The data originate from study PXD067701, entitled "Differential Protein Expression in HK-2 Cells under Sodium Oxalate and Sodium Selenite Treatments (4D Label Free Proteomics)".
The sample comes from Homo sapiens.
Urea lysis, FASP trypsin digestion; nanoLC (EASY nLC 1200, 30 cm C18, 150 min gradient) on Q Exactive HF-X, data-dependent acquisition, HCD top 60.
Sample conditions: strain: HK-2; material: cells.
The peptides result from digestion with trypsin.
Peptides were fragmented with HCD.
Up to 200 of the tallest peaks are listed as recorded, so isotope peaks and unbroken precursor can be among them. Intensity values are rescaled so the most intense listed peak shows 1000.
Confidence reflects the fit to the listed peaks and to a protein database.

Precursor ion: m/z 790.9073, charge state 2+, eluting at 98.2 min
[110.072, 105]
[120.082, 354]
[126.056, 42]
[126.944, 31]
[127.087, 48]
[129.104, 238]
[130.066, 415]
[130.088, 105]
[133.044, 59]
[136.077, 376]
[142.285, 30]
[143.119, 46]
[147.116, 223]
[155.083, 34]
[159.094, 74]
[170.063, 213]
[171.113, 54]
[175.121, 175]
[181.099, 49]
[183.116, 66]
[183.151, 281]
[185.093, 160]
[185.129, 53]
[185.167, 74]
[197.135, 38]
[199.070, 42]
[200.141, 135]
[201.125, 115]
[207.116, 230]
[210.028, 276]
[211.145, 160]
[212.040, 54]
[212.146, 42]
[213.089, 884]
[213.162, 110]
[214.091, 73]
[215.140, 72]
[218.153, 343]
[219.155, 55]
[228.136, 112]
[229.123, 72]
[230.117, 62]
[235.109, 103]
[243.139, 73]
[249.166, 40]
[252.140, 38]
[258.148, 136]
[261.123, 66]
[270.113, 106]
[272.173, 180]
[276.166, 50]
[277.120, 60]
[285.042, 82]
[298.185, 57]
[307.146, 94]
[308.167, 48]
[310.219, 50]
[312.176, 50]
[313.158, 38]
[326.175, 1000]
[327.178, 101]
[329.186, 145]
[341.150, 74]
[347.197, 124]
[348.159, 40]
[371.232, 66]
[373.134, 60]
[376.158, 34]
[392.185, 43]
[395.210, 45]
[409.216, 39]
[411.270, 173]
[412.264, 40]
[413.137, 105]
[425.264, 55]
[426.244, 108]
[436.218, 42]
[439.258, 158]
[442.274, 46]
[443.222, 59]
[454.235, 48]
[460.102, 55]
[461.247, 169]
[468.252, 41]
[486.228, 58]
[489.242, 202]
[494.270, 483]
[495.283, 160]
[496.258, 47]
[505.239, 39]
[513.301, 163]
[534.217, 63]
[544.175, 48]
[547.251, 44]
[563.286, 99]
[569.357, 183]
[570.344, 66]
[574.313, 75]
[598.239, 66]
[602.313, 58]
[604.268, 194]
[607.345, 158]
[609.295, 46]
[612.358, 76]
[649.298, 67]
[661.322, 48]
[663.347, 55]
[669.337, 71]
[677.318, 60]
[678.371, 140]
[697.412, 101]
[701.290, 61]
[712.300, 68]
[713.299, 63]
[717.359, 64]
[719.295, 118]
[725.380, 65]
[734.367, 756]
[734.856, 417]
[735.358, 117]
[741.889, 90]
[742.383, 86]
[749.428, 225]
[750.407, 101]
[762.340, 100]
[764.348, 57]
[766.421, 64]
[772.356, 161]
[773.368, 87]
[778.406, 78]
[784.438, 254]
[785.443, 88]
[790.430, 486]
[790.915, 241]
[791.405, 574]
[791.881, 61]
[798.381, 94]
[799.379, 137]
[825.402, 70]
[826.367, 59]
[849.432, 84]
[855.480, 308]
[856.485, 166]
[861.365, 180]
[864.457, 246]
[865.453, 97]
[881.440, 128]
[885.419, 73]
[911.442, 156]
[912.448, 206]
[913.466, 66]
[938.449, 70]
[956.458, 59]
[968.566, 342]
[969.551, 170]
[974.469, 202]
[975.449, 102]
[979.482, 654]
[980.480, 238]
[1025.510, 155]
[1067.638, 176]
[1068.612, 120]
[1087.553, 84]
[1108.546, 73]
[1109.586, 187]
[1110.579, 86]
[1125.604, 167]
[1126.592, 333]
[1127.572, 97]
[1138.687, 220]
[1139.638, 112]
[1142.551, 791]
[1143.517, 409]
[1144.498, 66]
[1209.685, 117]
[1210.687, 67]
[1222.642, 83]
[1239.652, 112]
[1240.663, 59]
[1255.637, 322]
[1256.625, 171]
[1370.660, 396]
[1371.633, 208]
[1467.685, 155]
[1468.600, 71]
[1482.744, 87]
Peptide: IPDLYDDAAIFEAK, confident, 99%
Modifications: none; Theoretical neutral mass: 1579.7770 Da; Protein match: Squalene monooxygenase (SQLE, Q14534); Residues: 438-451; Species: Homo sapiens; Precursor neutral mass: 1579.800 Da
What each peak is: y1+ (147.116), y2+ (218.153), y3+ (347.197), y4+ (494.270), y5+ (607.345), y7+ (749.428), y8+ (864.457), y9+ (979.482), y10+ (1142.551), y11+ (1255.637), y12+ (1370.660), y13++ (734.367), b2+ (211.145), b3+ (326.175), b4+ (439.258), b6+ (717.359), b9+ (974.469), b10+ (1087.553), y1-H2O+ (129.104), y1-NH3+ (130.088), y2-H2O+ (200.141), y2-NH3+ (201.125), y3-H2O+ (329.186), y12-NH3++ (677.318), b3-H2O+ (308.167), b8-H2O+ (885.419), b9-H2O+ (956.458), a2+ (183.151), a3+ (298.185), internal FEA (348.159), internal DLY (392.185), internal AIFE (461.247), internal PDLY (489.242), internal PDLYD (604.268), internal PDLYDD (719.295), immonium F (120.082), immonium Y (136.077), y2+ M+1 (219.155), b3+ M+1 (327.178), y8+ M+1 (865.453), y9+ M+1 (980.480)